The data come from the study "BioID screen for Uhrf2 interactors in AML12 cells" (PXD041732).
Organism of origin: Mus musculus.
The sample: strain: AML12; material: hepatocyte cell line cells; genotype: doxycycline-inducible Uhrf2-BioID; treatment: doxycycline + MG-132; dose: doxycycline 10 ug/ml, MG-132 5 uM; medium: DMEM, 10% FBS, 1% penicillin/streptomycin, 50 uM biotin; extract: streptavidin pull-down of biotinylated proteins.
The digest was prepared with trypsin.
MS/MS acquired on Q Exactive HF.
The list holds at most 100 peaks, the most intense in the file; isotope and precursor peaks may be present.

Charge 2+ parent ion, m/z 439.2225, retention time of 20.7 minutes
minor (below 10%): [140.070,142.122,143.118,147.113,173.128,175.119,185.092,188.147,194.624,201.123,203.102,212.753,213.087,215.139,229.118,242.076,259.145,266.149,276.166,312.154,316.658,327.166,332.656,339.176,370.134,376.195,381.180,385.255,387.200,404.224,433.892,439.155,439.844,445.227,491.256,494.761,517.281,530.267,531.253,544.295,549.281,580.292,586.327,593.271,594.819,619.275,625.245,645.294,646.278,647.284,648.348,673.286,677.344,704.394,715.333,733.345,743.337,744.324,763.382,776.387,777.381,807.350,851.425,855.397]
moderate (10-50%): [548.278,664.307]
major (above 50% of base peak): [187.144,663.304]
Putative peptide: TIDGSQTR
Estimated probability: 0.99
Mods: none
Theoretical neutral mass: 876.4301 Da
Precursor error: +0.4 ppm
Explained intensity: 77%
Bond coverage: 7 of 7
Source protein: E3 ubiquitin-protein ligase UHRF2 (Uhrf2, Q7TMI3)
Precursor neutral mass: 876.430 Da
Assignments: y1 = 175.119, a2 = 187.144, a2 M+1 = 188.147, int. ID-CO = 201.123, b2 = 215.139, int. ID = 229.118, y2 = 276.166, b3-H2O = 312.154, y3-NH3 = 387.200, y3 = 404.224, y4 = 491.256, y5-H2O = 530.267, y5-NH3 = 531.253, y5 = 548.278, y5 M+1 = 549.281, y6-H2O = 645.294, y6-NH3 = 646.278, y6-NH3 M+1 = 647.284, y6 = 663.304, y6 M+1 = 664.307, y7 = 776.387